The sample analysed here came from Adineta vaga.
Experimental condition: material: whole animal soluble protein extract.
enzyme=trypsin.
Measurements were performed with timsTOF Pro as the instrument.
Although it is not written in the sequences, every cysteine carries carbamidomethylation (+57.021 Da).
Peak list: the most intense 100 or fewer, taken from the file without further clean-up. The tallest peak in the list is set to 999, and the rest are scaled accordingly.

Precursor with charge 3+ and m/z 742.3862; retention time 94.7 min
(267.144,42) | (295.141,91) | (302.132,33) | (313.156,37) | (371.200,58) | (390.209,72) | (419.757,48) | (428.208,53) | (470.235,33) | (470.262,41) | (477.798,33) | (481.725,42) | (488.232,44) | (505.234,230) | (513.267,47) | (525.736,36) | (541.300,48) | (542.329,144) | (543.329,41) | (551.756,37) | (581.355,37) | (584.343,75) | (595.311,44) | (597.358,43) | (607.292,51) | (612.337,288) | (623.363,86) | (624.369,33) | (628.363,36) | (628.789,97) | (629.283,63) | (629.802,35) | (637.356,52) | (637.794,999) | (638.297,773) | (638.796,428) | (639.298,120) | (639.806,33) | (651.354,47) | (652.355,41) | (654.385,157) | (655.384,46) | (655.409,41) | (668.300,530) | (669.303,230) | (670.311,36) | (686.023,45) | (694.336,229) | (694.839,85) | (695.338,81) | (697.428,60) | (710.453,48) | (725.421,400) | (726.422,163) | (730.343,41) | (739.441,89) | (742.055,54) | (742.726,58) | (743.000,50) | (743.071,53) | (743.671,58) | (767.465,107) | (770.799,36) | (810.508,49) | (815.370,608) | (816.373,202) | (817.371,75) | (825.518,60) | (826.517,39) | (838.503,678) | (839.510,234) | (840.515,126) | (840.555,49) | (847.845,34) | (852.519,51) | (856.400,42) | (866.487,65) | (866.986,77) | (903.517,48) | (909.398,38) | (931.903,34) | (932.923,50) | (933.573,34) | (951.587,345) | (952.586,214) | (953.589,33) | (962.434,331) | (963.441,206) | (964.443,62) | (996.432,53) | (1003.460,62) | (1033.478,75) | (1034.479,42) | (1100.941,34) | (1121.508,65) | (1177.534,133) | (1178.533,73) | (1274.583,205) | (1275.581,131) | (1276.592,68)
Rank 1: ALAQEVLLLPGSAFFYDQS[+27.9949]K (likely, 75%); alternatively ALAQEVLLLPGSAFFYDQSK[+27.9949] (long shot, 10%)
The peaks do not settle the modification site.
Identified fragments (top candidate):
- 637.794: y11^2
- 638.297: y11^2 iso1
- 838.503: b8
- 815.370: y6
- 668.300: y5
- 638.796: y11^2 iso2
- 725.421: b7
- 951.587: b9
- 962.434: y7
- 612.337: b6
- 839.510: b8 iso1
- 505.234: y4
- 669.303: y5 iso1
- 694.336: y12^2
- 952.586: b9 iso1
- 963.441: y7 iso1
- 1274.583: y11
- 816.373: y6 iso1
- 726.422: b7 iso1
- 1177.534: y10
- 1275.581: y11 iso1
- 840.515: b8 iso2
- 639.298: y11^2 iso3
- 628.789: y11-H2O^2
- 694.839: y12^2 iso1
- 695.338: y12^2 iso2
- 584.343: a6
- 817.371: y6 iso2
- 1033.478: y8
- 1178.533: y10 iso1
- 390.209: y3
- 1276.592: y11 iso2
- 964.443: y7 iso2
- 697.428: a7
- 607.292: internal PGSAFF
- 513.267: b5
- 595.311: b6-NH3
- 1034.479: y8 iso1
- 481.725: y7^2
- 470.262: internal QEVL
- 551.756: y9-H2O^2
- 313.156: internal PGSA
- 670.311: y5 iso2
- 933.573: b9-H2O
- 953.589: b9 iso2